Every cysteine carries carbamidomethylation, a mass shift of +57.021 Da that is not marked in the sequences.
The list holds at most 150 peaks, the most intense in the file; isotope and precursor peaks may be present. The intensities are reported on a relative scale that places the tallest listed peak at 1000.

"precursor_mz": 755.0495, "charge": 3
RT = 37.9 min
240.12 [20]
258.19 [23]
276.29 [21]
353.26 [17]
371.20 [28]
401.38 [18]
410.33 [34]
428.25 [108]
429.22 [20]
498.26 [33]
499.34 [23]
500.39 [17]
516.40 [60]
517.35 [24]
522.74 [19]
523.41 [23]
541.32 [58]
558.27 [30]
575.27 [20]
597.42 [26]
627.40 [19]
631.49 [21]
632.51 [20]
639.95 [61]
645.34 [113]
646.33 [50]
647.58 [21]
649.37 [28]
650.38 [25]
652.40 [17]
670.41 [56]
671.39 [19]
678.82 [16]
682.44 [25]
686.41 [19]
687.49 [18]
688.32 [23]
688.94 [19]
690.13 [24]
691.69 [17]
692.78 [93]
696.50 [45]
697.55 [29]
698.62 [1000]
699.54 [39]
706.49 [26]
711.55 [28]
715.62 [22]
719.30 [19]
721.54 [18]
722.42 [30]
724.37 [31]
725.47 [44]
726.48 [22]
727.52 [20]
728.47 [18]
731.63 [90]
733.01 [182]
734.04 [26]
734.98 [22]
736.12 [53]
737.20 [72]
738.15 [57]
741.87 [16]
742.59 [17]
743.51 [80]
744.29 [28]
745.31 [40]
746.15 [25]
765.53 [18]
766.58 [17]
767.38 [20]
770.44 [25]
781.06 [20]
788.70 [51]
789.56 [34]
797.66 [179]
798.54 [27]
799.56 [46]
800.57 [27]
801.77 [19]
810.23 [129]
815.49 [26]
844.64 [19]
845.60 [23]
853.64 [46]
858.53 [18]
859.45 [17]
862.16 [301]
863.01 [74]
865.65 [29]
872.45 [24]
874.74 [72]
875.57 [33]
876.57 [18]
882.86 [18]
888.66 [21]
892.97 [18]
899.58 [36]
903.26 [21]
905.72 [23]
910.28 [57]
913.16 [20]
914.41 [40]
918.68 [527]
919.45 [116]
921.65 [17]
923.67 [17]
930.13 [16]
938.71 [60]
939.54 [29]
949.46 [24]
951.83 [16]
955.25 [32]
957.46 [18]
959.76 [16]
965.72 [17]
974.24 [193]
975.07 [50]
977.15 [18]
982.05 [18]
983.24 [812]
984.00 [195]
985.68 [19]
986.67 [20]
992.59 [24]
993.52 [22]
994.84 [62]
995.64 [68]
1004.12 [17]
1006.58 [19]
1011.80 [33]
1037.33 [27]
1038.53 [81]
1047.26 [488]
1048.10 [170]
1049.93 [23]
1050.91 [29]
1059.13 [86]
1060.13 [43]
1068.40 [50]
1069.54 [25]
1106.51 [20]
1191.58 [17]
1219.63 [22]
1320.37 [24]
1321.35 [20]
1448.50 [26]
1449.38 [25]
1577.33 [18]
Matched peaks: 516.40 -> y4, 645.34 -> y5 +E, 558.27 -> y9++, 639.95 -> y10++ +Y, 733.01 -> y11++ +W, 797.66 -> y12++ +E, 862.16 -> y13++ +E, 918.68 -> y14++ +L, 983.24 -> y15++ +E, 1047.26 -> y16++ +K, 698.62 -> y16+++, 731.63 -> y17+++ +V, 428.25 -> b4, 541.32 -> b5 +L, 670.41 -> b6 +E, 799.56 -> b7 +E, 1219.63 -> b10 +WYA, 810.23 -> b13++ +RQD, 1059.13 -> b17++, 974.24 -> y15-H2O++, 692.78 -> y16-H2O+++ or y16-NH3+++, 429.22 -> b4 iso1, 517.35 -> y4 iso1, 646.33 -> y5 iso1, 671.39 -> b6 iso1, 800.57 -> b7 iso1
Leading candidate: AVKELEEWYARQDEQLQK
Estimated probability: 0.99
Could also be: none in contention
Precursor mass error: -0.6 ppm
Explained intensity: 55%
Source protein: Clathrin light chain A (Clta, P08081)
Residues: 139-156
Protein's organism: Rattus norvegicus
Observed mass: 2262.127 Da

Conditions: The biological material was derived from Rattus norvegicus. Sample conditions: strain: Brown Norway; material: retina. The peptides come from proteins digested with trypsin. MS/MS acquired on LTQ Orbitrap Velos. Expect fragment mass errors of up to 0.5 m/z.